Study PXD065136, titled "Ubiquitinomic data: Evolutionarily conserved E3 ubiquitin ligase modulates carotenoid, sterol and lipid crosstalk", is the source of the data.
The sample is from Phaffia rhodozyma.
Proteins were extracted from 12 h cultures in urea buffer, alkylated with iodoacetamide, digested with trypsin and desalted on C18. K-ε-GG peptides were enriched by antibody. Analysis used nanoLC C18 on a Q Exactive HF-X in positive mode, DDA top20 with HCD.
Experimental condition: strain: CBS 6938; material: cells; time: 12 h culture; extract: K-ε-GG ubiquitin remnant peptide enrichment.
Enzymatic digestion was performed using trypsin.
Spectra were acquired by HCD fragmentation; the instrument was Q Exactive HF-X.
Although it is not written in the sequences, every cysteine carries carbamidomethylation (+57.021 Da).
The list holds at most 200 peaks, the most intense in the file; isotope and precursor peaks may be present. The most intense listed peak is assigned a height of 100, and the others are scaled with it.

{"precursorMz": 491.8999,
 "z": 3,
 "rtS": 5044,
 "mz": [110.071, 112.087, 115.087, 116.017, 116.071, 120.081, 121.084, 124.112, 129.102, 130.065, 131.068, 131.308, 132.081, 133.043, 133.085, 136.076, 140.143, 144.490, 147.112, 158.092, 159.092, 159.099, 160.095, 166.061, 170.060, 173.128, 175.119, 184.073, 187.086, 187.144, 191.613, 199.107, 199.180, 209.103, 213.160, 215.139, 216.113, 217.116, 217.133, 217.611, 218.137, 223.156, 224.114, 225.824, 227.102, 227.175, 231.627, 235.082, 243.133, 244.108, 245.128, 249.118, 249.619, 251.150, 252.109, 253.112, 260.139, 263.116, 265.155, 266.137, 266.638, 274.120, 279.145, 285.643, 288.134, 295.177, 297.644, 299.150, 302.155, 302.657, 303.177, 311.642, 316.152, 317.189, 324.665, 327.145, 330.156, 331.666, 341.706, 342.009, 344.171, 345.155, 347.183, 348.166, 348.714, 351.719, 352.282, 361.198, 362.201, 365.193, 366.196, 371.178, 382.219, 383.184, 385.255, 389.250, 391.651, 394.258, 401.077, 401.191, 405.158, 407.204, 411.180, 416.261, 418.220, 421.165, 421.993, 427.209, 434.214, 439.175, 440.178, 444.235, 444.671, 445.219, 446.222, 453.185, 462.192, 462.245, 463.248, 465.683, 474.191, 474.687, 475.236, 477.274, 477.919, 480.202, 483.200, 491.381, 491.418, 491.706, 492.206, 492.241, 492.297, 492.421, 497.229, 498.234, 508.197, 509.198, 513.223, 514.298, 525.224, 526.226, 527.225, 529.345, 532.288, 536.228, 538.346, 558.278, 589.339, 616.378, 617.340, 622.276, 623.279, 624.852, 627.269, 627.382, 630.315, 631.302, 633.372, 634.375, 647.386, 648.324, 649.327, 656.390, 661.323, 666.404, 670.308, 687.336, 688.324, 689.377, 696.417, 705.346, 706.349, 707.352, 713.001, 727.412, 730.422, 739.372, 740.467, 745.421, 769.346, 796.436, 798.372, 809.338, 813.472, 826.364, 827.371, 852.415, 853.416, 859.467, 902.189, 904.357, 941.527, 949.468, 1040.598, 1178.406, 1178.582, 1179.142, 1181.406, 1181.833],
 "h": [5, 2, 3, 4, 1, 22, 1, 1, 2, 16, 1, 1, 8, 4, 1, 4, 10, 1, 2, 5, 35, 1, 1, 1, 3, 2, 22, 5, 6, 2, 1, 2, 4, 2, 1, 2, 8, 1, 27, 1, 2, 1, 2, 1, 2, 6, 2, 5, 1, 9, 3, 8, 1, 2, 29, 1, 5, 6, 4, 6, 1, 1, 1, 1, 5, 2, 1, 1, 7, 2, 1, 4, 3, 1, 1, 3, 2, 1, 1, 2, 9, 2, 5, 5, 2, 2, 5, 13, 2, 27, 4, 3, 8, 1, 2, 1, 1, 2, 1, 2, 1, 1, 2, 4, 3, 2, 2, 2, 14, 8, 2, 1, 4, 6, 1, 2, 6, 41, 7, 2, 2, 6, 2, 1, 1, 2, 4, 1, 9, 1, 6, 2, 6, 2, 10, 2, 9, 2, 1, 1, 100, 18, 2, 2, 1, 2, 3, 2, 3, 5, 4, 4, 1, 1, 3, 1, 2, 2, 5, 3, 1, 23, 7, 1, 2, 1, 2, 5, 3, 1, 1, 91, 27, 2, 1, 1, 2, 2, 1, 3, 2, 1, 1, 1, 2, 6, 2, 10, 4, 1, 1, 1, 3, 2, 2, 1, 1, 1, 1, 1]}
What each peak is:
* 175.119 = y1 +R
* 361.198 = y2 +W
* 462.245 = y3 +T
* 231.627 = y3^2
* 648.324 = y4 +W
* 324.665 = y4^2
* 705.346 = y5 +G
* 852.415 = y6 +F
* 949.468 = y7 +P
* 475.236 = y7^2
* 252.109 = b2 +NH
* 365.193 = b3 +L
* 525.224 = b4 +C
* 263.116 = b4^2
* 622.276 = b5 +P
* 311.642 = b5^2
* 769.346 = b6 +F
* 826.364 = b7 +G
* 158.092 = y1-NH3
* 344.171 = y2-NH3
* 444.235 = y3-H2O
* 445.219 = y3-NH3
* 630.315 = y4-H2O
* 631.302 = y4-NH3
* 316.152 = y4-NH3^2
* 687.336 = y5-H2O
* 688.324 = y5-NH3
* 235.082 = b2-NH3
* 347.183 = b3-H2O
* 348.166 = b3-NH3
* 508.197 = b4-NH3
* 809.338 = b7-NH3
* 224.114 = a2
* 497.229 = a4
* 798.372 = a7
* 216.113 = GW-CO internal
* 217.133 = PF-CO internal
* 223.156 = HL-CO internal
* 244.108 = GW internal
* 245.128 = PF internal
* 251.150 = HL internal
* 260.139 = WT-CO internal
* 274.120 = LC internal
* 288.134 = WT internal
* 327.145 = GWT-H2O internal
* 345.155 = GWT internal
* 405.158 = CPF internal
* 411.180 = HLC internal
* 110.071 = immonium H
* 112.087 = immonium R-NH3
* 120.081 = immonium F
* 133.043 = immonium C(cam)
* 159.092 = immonium W
* 121.084 = immonium F M+1
* 160.095 = immonium W M+1
* 217.116 = GW-CO internal M+1
* 218.137 = PF-CO internal M+1
* 253.112 = b2 M+1
* 362.201 = y2 M+1
* 366.196 = b3 M+1
* 446.222 = y3-NH3 M+1
* 463.248 = y3 M+1
* 498.234 = a4 M+1
* 509.198 = b4-NH3 M+1
* 526.226 = b4 M+1
* 527.225 = b4 M+2
* 623.279 = b5 M+1
* 649.327 = y4 M+1
* 706.349 = y5 M+1
* 707.352 = y5 M+2
* 827.371 = b7 M+1
* 853.416 = y6 M+1
Best match: NHLCPFGWTWR
Estimated probability: 0.99
Not ruled out: none
Modifications: only the fixed ones
Formula: C69H92N20O15S
Theoretical neutral mass: 1472.6772 Da
Error: +0.5 ppm
Intensity explained: 66%
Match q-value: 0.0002
Species: Phaffia rhodozyma
Observed mass: 1472.678 Da
Residues the ladder does not order: N1-H2